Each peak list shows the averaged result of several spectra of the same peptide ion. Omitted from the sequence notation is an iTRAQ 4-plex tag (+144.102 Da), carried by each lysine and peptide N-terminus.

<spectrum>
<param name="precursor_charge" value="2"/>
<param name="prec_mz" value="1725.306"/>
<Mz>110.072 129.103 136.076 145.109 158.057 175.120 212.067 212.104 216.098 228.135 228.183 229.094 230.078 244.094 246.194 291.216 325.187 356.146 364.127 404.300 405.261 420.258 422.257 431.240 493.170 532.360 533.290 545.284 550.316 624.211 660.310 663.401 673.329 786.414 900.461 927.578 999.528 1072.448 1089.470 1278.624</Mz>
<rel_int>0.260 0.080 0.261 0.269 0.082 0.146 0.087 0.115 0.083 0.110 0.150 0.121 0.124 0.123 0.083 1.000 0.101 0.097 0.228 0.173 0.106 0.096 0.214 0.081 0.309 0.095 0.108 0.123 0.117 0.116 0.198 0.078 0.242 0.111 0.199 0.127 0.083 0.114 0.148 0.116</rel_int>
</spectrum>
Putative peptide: TNANDNSNNLPIDNSSNIEPEEMEIQMK - 90%
Formula: C135[13C]6H229N39[15N]2O55S2 | Calculated mass: 3448.5966 Da | Matched intensity: 43% | Cleavages seen: 9 of 27
Annotated peaks: 145.11 -> intact tag, 291.22 -> y1, 325.19 -> int. NLP, 356.15 -> int. EPE, 422.26 -> y2, 431.24 -> b3, 533.29 -> y3-NH3, 545.28 -> b4, 550.32 -> y3, 660.31 -> b5, 663.40 -> y4, 1072.45 -> b9-NH3, 1089.47 -> b9, 1278.62 -> y9

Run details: The material is from Plasmodium falciparum. The data were collected using HCD fragmentation.